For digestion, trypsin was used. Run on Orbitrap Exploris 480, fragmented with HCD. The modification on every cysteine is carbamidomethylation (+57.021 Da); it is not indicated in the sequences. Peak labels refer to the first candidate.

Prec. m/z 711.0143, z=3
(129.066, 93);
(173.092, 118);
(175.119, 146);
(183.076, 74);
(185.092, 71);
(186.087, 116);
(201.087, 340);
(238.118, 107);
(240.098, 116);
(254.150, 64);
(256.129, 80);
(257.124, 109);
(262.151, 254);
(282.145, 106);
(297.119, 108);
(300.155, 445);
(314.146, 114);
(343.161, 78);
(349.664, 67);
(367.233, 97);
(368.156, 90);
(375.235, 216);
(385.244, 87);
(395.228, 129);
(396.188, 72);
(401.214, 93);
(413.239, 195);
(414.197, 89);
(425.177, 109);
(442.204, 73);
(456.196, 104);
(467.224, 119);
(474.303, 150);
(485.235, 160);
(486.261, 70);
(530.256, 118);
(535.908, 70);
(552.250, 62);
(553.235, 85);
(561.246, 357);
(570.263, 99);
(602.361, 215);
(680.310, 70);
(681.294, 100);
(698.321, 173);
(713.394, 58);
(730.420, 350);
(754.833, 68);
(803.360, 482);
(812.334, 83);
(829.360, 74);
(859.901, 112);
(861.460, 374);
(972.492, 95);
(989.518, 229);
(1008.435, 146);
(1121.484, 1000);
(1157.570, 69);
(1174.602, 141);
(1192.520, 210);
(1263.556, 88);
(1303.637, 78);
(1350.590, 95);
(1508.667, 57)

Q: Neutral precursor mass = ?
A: From (m/z − 1.00728) × 3 we get 2130.021 Da.

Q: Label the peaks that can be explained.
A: 175.119: y1 +R, 262.151: y2 +S, 375.235: y3 +I, 474.303: y4 +V, 602.361: y5 +Q, 730.420: y6 +Q, 861.460: y7 +M, 989.518: y8 +Q, 1174.602: y10 +GQ, 257.124: b2 +QQ, 442.204: b4 +QG, 570.263: b5 +Q, 698.321: b6 +Q, 829.360: b7 +M, 713.394: y6-NH3, 972.492: y8-NH3, 486.261: y8-H2O(2+), 1157.570: y10-NH3, 240.098: b2-NH3, 368.156: b3-NH3, 425.177: b4-NH3, 552.250: b5-H2O, 553.235: b5-NH3, 680.310: b6-H2O, 681.294: b6-NH3, 812.334: b7-NH3, 314.146: int(QQG)

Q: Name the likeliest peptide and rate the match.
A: QQQGQQMQGQQMQQVISR
Match confidence: probable

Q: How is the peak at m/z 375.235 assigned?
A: That's y3 at m/z 375.235, in other words the last 3 residues (ISR), charge 1+.

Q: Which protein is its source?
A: Napin embryo-specific (P09893, Brassica napus), residues 137 to 154 (not unique: other genes encoding it, 3).